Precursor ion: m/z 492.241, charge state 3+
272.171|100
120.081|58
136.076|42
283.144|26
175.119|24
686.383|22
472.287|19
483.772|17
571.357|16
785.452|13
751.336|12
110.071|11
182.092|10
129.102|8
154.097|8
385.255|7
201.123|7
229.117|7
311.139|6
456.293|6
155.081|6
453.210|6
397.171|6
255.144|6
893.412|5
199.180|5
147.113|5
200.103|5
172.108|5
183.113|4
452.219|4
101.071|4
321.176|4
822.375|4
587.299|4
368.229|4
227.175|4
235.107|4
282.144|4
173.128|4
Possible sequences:
- FYAAPNSHSIDPR (very likely)
Modifications: none; Chemical formula: C66H95N19O20; Explained intensity: 62%; Cleavages seen: 5 of 12; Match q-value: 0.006; Precursor neutral mass: 1473.701 Da; Stretches of unproven order: F1-Y2, P5-S7, H8-D11
Ion assignments: 175.119 = y1 | 272.171 = y2 | 311.139 = b2 | 453.210 = b4 | 751.336 = b7 | 255.144 = y2-NH3 | 283.144 = a2 | 173.128 = internal-SI-CO | 183.113 = internal-SI-H2O | 201.123 = internal-SI | 229.117 = internal-ID | 235.107 = internal-YA | 110.071 = imm. H | 120.081 = imm. F | 136.076 = imm. Y

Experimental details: The analysed material came from Drosophila melanogaster. The digest was prepared with trypsin. The peptide ions were fragmented by HCD; the mass spectrometer was Q Exactive.